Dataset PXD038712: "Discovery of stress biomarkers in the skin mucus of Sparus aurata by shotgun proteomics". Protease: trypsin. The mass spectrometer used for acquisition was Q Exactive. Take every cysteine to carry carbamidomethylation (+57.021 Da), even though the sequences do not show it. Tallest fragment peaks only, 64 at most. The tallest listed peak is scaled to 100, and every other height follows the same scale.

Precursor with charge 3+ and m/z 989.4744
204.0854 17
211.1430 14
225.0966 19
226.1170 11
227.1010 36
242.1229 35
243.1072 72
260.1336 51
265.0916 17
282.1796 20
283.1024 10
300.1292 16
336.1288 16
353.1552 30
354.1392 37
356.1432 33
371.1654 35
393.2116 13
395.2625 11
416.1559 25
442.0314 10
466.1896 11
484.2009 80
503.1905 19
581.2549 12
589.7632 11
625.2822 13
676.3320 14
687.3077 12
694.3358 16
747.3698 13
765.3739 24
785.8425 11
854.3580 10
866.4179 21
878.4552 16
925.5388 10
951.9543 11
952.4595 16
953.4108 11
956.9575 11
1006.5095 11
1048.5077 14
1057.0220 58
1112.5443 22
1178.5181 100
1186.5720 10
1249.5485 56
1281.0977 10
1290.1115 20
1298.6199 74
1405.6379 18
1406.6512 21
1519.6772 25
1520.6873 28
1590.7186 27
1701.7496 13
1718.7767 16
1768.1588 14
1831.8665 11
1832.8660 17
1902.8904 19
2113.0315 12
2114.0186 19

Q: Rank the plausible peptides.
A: ANGQPEEQPIALQANGVAPQHEALSHEM, 0.98

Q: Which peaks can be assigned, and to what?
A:
  1178.5181 y10
  484.2009 int(QPEE)
  1298.6199 y24(2+)
  243.1072 b3
  1057.0220 y20(2+)
  1249.5485 y11
  354.1392 b4-NH3
  227.1010 int(PE)
  371.1654 b4
  356.1432 int(PEE)
  353.1552 b4-H2O
  1520.6873 y14 isotope
  1590.7186 y15
  416.1559 y3
  1519.6772 y14
  1112.5443 y21-NH3(2+)
  1406.6512 y13 isotope
  282.1796 int(PIA)
  1290.1115 y24-NH3(2+)
  225.0966 b3-H2O
  2114.0186 y20 isotope
  1902.8904 y18
  503.1905 y4
  1405.6379 y13
  1832.8660 y17 isotope
  694.3358 int(PEEQPI)
  1718.7767 y16
  300.1292 int(NGQ)
  952.4595 y18(2+) isotope
  211.1430 int(PI)
  676.3320 int(PQHEAL)
  1048.5077 y20-NH3(2+)
  1701.7496 y16-NH3
  625.2822 y11(2+)
  2113.0315 y20
  687.3077 y6
  581.2549 y10-NH3(2+)
  589.7632 y10(2+)
  395.2625 int(PIAL)
  951.9543 y18(2+)
  1831.8665 y17
  226.1170 int(QP)
  953.4108 y8
  854.3580 b8

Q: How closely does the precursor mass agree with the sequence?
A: That is an error of +0.9 ppm, since the calculated m/z is 989.4736.

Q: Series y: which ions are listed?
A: y3, y4, y6, y8, y10, y11, y13, y14, y15, y16, y17, y18, y20 and y24.

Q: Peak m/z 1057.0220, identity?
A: The m/z 1057.0220 peak is y20(2+), meaning the last 20 residues (PIALQANGVAPQHEALSHEM), charge 2+.